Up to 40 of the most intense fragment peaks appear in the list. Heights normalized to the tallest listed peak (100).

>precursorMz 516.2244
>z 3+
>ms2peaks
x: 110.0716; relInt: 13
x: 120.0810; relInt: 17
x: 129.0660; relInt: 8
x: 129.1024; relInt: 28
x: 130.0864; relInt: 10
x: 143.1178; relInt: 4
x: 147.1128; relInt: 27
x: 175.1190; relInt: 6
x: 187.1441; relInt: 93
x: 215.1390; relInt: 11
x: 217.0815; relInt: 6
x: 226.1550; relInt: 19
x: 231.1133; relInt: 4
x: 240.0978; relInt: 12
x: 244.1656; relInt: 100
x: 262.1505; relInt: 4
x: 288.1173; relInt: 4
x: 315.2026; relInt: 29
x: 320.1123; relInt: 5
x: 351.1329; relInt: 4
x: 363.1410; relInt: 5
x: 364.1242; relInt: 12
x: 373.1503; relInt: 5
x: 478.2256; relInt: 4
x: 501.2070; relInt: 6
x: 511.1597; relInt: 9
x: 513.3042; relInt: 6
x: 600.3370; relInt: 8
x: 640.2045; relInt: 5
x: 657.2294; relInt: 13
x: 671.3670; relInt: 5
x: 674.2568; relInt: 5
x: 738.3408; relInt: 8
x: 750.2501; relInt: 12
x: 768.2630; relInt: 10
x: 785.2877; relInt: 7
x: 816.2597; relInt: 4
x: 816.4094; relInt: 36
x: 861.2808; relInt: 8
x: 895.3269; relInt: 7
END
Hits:
#1 QDHM(ox)EQQQFDPK (good)
Calculated mass: 1545.6518 Da | Matched intensity: 50% | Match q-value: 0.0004 | Order taken from the database: Q1-E5, Q7-D10
What each peak is: immonium H = 110.0716, immonium F = 120.0810, y1-H2O = 129.1024, y1-NH3 = 130.0864, y1 = 147.1128, y2-H2O = 226.1550, y2 = 244.1656, b5-H2O++ = 320.1123, b3-H2O = 363.1410, b3-NH3 = 364.1242, b4-NH3 = 511.1597, b5-NH3 = 640.2045, b5 = 657.2294, b6-NH3 = 768.2630, b6 = 785.2877, b7-H2O = 895.3269

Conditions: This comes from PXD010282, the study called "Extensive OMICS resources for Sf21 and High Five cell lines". Species listed for the study: Spodoptera frugiperda and Trichoplusia ni. Experimental condition: strain: Sf21; material: cells; extract: tryptic peptides, high pH reversed-phase prefractionated; method: MaxQuant Andromeda peak list, HCD FTMS. Digestion enzyme: trypsin. Processing: isotope clusters collapsed and converted to charge 1; other peaks left as measured.